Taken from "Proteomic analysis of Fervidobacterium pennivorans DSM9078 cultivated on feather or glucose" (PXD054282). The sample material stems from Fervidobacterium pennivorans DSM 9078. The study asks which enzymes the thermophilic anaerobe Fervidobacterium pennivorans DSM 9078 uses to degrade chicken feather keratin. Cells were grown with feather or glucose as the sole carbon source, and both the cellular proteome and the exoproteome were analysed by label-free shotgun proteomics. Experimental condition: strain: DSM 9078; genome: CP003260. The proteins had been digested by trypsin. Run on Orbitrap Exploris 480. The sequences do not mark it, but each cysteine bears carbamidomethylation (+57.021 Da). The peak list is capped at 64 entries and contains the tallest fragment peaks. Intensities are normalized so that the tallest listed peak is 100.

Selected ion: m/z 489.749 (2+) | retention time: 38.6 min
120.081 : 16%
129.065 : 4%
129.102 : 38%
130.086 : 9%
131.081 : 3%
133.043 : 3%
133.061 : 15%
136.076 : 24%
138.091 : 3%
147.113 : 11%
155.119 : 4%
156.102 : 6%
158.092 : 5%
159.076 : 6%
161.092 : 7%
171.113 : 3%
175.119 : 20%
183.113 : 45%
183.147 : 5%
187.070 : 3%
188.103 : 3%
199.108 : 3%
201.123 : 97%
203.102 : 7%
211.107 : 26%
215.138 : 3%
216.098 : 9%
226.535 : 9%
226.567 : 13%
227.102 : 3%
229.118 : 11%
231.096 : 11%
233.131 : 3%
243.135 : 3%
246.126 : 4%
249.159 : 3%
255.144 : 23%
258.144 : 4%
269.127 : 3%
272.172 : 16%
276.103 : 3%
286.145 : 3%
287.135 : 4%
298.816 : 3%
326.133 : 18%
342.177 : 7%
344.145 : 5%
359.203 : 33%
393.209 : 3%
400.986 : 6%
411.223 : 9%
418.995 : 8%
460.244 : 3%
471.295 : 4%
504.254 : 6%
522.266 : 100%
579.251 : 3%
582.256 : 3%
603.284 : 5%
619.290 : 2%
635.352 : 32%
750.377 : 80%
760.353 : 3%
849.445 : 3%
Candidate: EVDIYSPR - high
Monoisotopic mass: 977.4818 Da | Cleavages seen: 7 of 7 | Protein match: ABC-type dipeptide transport system, periplasmic component (Ferpe_1837, H9UEE5) | Protein positions: 269-276 | Measured neutral mass: 977.483 Da
Peak identities:
136.076 → imm Y
158.092 → y(1)-NH3
175.119 → y(1)
201.123 → a(2)
211.107 → b(2)-H2O
229.118 → b(2)
255.144 → y(2)-NH3
272.172 → y(2)
326.133 → b(3)-H2O
342.177 → y(3)-NH3
344.145 → b(3)
359.203 → y(3)
504.254 → y(4)-H2O
522.266 → y(4)
635.352 → y(5)
750.377 → y(6)
849.445 → y(7)